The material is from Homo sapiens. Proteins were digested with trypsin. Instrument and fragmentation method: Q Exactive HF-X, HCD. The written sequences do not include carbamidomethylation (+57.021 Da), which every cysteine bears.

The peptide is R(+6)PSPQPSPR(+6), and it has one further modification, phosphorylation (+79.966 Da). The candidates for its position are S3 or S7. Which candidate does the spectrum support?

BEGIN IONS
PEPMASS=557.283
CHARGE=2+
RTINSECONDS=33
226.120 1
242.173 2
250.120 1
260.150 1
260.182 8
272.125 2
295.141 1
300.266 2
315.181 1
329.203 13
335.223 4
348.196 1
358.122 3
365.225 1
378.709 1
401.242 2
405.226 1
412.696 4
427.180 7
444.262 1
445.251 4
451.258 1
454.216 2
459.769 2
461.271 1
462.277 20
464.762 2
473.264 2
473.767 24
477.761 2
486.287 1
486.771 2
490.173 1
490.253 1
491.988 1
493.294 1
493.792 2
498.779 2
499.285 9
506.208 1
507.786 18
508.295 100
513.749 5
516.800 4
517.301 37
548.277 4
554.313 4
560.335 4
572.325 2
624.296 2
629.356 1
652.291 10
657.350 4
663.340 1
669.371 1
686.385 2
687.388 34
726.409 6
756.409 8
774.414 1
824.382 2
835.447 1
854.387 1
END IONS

So it is S3: R(+6)PS(ph)PQPSPR(+6). The evidence from y3 at 365.225, y4 at 462.277 and y6 at 687.388 fits S3 and not S7.

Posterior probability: 95%
Fragment annotation:
226.120  internal PQ
242.173  b2-H2O
260.182  b2
329.203  b3-H3PO4
348.196  y3-NH3
365.225  y3
378.709  y7-H3PO4++
427.180  b3
444.262  y4-H2O
445.251  y4-NH3
462.277  y4
490.173  internal PS(ph)PQ
508.295  parent-H3PO4++
548.277  parent-H2O++
554.313  b5-H3PO4
572.325  y5-H2O
624.296  a5
652.291  b5
669.371  y6-H2O
687.388  y6
756.409  y7-H3PO4
835.447  b8-H3PO4
854.387  y7